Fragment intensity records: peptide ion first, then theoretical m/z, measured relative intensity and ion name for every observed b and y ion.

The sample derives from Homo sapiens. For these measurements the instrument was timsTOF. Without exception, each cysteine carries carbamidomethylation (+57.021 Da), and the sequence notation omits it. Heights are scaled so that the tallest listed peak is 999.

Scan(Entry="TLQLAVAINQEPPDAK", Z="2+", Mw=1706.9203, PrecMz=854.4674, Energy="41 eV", ions=[(343.198, 525, "b(3)"), (430.230, 273, "y(4)"), (456.282, 153, "b(4)"), (527.282, 999, "y(5)"), (527.319, 427, "b(5)"), (626.387, 284, "b(6)"), (656.325, 357, "y(6)"), (697.424, 288, "b(7)"), (784.384, 489, "y(7)"), (810.508, 321, "b(8)"), (898.427, 452, "y(8)"), (1011.511, 226, "y(9)"), (1052.610, 175, "b(10)"), (1082.548, 405, "y(10)"), (1181.616, 226, "y(11)"), (1181.652, 219, "b(11)"), (1252.653, 160, "y(12)"), (1365.737, 266, "y(13)")])

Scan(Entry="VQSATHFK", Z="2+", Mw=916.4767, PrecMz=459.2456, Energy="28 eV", ions=[(294.181, 894, "y(2)"), (315.166, 555, "b(3)"), (431.240, 389, "y(3)"), (532.288, 305, "y(4)"), (603.325, 183, "y(5)"), (624.310, 461, "b(6)"), (690.357, 999, "y(6)"), (771.378, 228, "b(7)"), (818.416, 439, "y(7)")])

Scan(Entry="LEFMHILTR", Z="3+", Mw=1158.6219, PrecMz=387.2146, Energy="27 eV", ions=[(276.167, 988, "y(2)"), (385.721, 999, "y(6)^2+"), (389.251, 630, "y(3)"), (502.335, 934, "y(4)"), (639.394, 489, "y(5)"), (770.434, 423, "y(6)"), (917.503, 369, "y(7)")])

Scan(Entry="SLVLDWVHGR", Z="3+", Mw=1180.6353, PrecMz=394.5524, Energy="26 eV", ions=[(327.677, 999, "y(5)^2+"), (369.199, 382, "y(3)"), (385.191, 668, "y(6)^2+"), (468.268, 668, "y(4)"), (654.347, 720, "y(5)"), (769.374, 779, "y(6)"), (882.458, 646, "y(7)")])

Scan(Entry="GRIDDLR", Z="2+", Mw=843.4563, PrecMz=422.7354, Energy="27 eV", ions=[(288.203, 630, "y(2)"), (403.230, 49, "y(3)"), (442.241, 74, "b(4)"), (518.257, 127, "y(4)"), (557.268, 999, "b(5)"), (631.341, 249, "y(5)"), (670.352, 94, "b(6)")])

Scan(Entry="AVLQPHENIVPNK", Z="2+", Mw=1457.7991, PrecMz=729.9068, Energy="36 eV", ions=[(261.156, 151, "y(2)"), (284.197, 151, "b(3)"), (358.208, 999, "y(3)"), (412.255, 223, "b(4)"), (457.277, 307, "y(4)"), (646.367, 272, "b(6)"), (684.404, 77, "y(6)"), (775.410, 262, "b(7)"), (813.446, 149, "y(7)"), (889.453, 184, "b(8)"), (950.505, 91, "y(8)"), (1002.537, 118, "b(9)"), (1047.558, 228, "y(9)"), (1101.605, 160, "b(10)"), (1175.617, 184, "y(10)"), (1288.701, 165, "y(11)"), (1312.701, 77, "b(12)")])

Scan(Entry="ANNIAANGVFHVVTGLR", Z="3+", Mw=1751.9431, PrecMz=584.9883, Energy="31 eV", ions=[(288.203, 144, "y(2)"), (300.130, 175, "b(3)"), (391.238, 202, "y(7)^2+"), (413.214, 276, "b(4)"), (446.272, 91, "y(4)"), (464.772, 260, "y(8)^2+"), (484.251, 177, "b(5)"), (514.306, 73, "y(9)^2+"), (542.817, 195, "y(10)^2+"), (545.341, 210, "y(5)"), (555.278, 76, "b(11)^2+"), (555.289, 111, "b(6)"), (599.838, 172, "y(11)^2+"), (604.812, 69, "b(12)^2+"), (635.357, 308, "y(12)^2+"), (644.409, 155, "y(6)"), (669.331, 127, "b(7)"), (670.875, 999, "y(13)^2+"), (726.353, 51, "b(8)"), (727.417, 117, "y(14)^2+"), (781.468, 232, "y(7)"), (784.439, 225, "y(15)^2+"), (928.536, 119, "y(8)"), (1027.605, 76, "y(9)"), (1084.626, 73, "y(10)"), (1198.669, 96, "y(11)"), (1269.706, 66, "y(12)"), (1340.743, 122, "y(13)")])

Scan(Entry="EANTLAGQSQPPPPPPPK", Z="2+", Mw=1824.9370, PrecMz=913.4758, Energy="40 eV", ions=[(341.218, 606, "y(3)"), (416.178, 733, "b(4)"), (438.271, 648, "y(4)"), (529.262, 478, "b(5)"), (535.324, 978, "y(5)"), (600.299, 765, "b(6)"), (632.377, 999, "y(6)"), (657.320, 819, "b(7)"), (729.429, 670, "y(7)"), (785.379, 638, "b(8)"), (826.482, 882, "y(8)"), (954.541, 414, "y(9)"), (1000.469, 914, "b(10)"), (1041.573, 255, "y(10)"), (1169.631, 553, "y(11)"), (1226.653, 446, "y(12)"), (1297.690, 425, "y(13)")])

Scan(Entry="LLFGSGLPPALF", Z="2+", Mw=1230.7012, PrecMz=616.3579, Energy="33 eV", ions=[(447.260, 801, "y(4)"), (544.313, 627, "y(5)"), (575.319, 999, "b(6)"), (688.403, 488, "b(7)"), (785.456, 360, "b(8)"), (953.545, 767, "b(10)"), (1066.630, 871, "b(11)")])

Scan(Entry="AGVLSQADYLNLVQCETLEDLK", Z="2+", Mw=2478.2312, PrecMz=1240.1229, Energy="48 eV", ions=[(260.197, 699, "y(2)"), (341.218, 558, "b(4)"), (375.224, 608, "y(3)"), (428.250, 416, "b(5)"), (617.350, 516, "y(5)"), (627.346, 982, "b(7)"), (718.398, 641, "y(6)"), (742.373, 250, "b(8)"), (905.436, 583, "b(9)"), (1007.471, 575, "y(8)"), (1018.520, 741, "b(10)"), (1132.563, 241, "b(11)"), (1135.530, 999, "y(9)"), (1234.598, 400, "y(10)"), (1245.647, 558, "b(12)"), (1344.716, 433, "b(13)"), (1347.682, 516, "y(11)"), (1461.725, 558, "y(12)"), (1472.774, 458, "b(14)"), (1574.809, 916, "y(13)")])

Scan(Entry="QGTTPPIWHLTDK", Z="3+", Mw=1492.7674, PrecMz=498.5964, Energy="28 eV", ions=[(262.140, 416, "y(2)"), (363.187, 294, "y(3)"), (456.751, 294, "y(7)^2+"), (476.271, 133, "y(4)"), (485.235, 290, "b(5)"), (505.277, 568, "y(8)^2+"), (553.803, 999, "y(9)^2+"), (613.330, 519, "y(5)"), (654.851, 294, "y(11)^2+"), (683.362, 324, "y(12)^2+"), (799.410, 587, "y(6)"), (881.452, 320, "b(8)"), (912.494, 221, "y(7)"), (1009.547, 118, "y(8)"), (1106.599, 172, "y(9)")])